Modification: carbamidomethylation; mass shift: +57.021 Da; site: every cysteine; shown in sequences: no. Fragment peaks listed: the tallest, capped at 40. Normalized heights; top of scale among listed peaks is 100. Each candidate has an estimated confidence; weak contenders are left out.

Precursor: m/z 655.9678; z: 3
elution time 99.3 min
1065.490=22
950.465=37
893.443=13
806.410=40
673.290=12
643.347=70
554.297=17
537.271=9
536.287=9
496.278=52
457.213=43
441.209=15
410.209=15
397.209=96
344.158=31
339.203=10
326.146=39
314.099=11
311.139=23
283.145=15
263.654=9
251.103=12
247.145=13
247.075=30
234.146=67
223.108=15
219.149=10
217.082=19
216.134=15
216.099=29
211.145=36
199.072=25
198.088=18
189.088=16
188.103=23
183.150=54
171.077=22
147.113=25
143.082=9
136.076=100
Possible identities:
1. NTQPIMDTDGSYFVYSK (secure)
Molecular formula: C87H128N20O30S
Calculated mass: 1964.8826 Da
Precursor mass error: -0.5 ppm
Bond coverage: 13 of 16
Order taken from the database: N1-T2, M6-T8
Explained peaks:
m/z 136.076: immonium Y
m/z 147.113: y1
m/z 183.150: PI-CO internal
m/z 188.103: a2
m/z 189.088: DT-CO internal
m/z 198.088: b2-H2O
m/z 199.072: b2-NH3
m/z 211.145: PI internal
m/z 216.099: b2
m/z 216.134: y2-H2O
m/z 217.082: DT internal
m/z 219.149: FV-CO internal
m/z 223.108: SY-CO internal
m/z 234.146: y2
m/z 247.075: MD internal
m/z 247.145: FV internal
m/z 251.103: SY internal
m/z 283.145: YF-CO internal
m/z 311.139: YF internal
m/z 326.146: b3-H2O
m/z 339.203: QPI internal
m/z 344.158: b3
m/z 397.209: y3
m/z 410.209: YFV internal
m/z 441.209: b4
m/z 457.213: PIMD internal
m/z 496.278: y4
m/z 536.287: b5-H2O
m/z 537.271: b5-NH3
m/z 554.297: b5
m/z 643.347: y5
m/z 673.290: PIMDTD internal
m/z 806.410: y6
m/z 893.443: y7
m/z 950.465: y8
m/z 1065.490: y9

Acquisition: Protease: trypsin. Spectra were recorded on Q Exactive HF using HCD fragmentation.